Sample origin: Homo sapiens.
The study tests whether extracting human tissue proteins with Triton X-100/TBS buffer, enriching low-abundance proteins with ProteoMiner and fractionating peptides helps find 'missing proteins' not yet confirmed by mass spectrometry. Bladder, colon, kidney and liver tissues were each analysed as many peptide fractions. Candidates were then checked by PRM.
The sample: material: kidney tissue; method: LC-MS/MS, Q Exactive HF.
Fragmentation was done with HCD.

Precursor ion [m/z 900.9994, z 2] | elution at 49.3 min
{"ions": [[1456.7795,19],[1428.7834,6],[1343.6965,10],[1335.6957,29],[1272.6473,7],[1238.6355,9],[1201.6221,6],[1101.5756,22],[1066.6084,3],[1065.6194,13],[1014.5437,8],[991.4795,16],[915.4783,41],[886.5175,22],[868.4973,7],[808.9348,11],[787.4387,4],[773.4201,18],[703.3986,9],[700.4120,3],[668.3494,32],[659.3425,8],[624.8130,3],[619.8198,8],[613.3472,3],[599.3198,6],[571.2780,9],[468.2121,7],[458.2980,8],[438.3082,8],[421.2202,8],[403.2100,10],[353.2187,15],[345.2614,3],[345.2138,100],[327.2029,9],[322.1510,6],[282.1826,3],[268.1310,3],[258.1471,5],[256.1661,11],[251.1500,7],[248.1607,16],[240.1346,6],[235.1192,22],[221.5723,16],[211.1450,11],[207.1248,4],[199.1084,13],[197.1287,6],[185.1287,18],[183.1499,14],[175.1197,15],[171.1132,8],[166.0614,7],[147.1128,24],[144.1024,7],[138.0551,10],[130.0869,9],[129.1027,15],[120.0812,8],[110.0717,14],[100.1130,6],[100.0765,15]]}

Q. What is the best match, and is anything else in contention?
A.
1. LAAPLPHSVPDSSALPTK, very high, 99%

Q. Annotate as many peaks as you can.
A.
ion	m/z
immonium H	110.0717
y1-18	129.1027
y1-17	130.0869
y1	147.1128
internal-PT-28	171.1132
internal-PL-28	183.1499
b2	185.1287
internal-VP	197.1287
internal-PT	199.1084
internal-PH-28	207.1248
internal-PL	211.1450
internal-PH	235.1192
internal-AAP	240.1346
y2	248.1607
b3	256.1661
internal-APL	282.1826
internal-PHS	322.1510
y3-18	327.2029
y3	345.2138
b4	353.2187
internal-PHSV	421.2202
y4	458.2980
y12^2	619.8198
y13-18^2	659.3425
y13^2	668.3494
b7	700.4120
y7	703.3986
y15^2	773.4201
b8	787.4387
y16^2	808.9348
b9-18	868.4973
b9	886.5175
y9	915.4783
y10	1014.5437
y11	1101.5756
y12	1238.6355
b13	1272.6473
y13	1335.6957
b14	1343.6965
a15	1428.7834
b15	1456.7795